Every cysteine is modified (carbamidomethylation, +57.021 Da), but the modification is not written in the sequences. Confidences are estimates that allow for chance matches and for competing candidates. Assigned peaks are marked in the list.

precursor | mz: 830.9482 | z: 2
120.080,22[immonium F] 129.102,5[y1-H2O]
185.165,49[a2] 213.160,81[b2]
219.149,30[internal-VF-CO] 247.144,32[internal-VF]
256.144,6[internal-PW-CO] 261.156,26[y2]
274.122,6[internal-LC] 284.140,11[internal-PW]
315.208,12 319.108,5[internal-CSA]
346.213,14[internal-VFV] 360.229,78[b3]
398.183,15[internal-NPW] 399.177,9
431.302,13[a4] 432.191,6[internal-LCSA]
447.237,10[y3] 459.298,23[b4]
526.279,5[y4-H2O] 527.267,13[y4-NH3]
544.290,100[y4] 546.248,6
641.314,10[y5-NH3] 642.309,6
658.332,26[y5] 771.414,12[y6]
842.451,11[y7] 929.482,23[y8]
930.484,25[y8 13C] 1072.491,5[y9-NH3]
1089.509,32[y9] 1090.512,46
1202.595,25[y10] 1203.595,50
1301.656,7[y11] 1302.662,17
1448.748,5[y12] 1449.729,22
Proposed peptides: {"IVFVLCSALNPWNK": "99%"}
Elemental formula: C78H121N19O19S | Theoretical neutral mass: 1659.8807 Da | Bond coverage: 11 of 13 | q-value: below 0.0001 | Neutral mass: 1659.882 Da

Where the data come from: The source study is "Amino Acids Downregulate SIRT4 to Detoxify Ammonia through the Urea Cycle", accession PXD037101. Organism(s): Mus musculus. Conditions of this sample: material: liver; extract: carbamyl-lysine peptide immunoenrichment. Digestion protease: trypsin. Tandem mass spectra were obtained on Orbitrap Fusion Lumos by means of HCD fragmentation.